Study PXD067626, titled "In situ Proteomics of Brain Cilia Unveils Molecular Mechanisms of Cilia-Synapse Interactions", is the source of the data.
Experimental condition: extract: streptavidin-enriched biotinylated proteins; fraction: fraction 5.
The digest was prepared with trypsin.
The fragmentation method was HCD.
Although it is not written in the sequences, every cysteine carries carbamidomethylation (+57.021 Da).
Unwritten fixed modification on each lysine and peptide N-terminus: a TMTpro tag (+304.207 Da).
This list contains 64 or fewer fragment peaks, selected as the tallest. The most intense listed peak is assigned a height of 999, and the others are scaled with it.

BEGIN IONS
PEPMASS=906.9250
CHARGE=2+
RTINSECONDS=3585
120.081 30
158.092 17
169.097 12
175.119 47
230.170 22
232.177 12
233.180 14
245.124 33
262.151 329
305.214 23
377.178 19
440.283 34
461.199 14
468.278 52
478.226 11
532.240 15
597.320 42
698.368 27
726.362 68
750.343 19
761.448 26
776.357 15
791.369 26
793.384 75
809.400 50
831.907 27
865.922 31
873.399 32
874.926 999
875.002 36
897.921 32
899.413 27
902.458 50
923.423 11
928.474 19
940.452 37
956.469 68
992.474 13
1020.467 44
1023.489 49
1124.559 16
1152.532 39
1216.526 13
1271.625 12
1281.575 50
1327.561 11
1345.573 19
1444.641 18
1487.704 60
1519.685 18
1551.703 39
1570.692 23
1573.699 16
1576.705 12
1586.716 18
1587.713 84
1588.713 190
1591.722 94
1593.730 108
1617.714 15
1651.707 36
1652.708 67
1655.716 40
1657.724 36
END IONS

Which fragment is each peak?
  175.119 y1 +R
  262.151 y2 +S
  377.178 y3 +D
  478.226 y4 +T
  793.384 y7 +PAF
  940.452 y8 +F
  1216.526 y10 +EM(ox)
  1345.573 y11 +E
  468.278 b1 +Y
  597.320 b2 +E
  726.362 b3 +E
  873.399 b4 +M(ox)
  1020.467 b5 +F
  1551.703 b10
  158.092 y1-NH3
  245.124 y2-NH3
  461.199 y4-NH3
  776.357 y7-NH3
  923.423 y8-NH3
  1023.489 y9-CH4SO
  1152.532 y10-CH4SO
  1281.575 y11-CH4SO
  1327.561 y11-H2O
  809.400 b4-CH4SO
  956.469 b5-CH4SO
  1124.559 b7-CH4SO
  1271.625 b8-CH4SO
  1487.704 b10-CH4SO
  440.283 a1
  698.368 a3
  992.474 a5
  874.926 precursor-CH4SO^2
  897.921 precursor-H2O^2
  532.240 PAFTD internal
  120.081 immonium F
  305.214 tag ion

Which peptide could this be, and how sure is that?
YEEM(ox)FPAFTDSR (high)

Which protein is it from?
Beta-soluble NSF attachment protein (Napb, P28663), residues 228 to 239.

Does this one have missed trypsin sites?
Zero missed sites.

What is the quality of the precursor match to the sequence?
Theory gives m/z 906.9253; the error is then -0.4 ppm.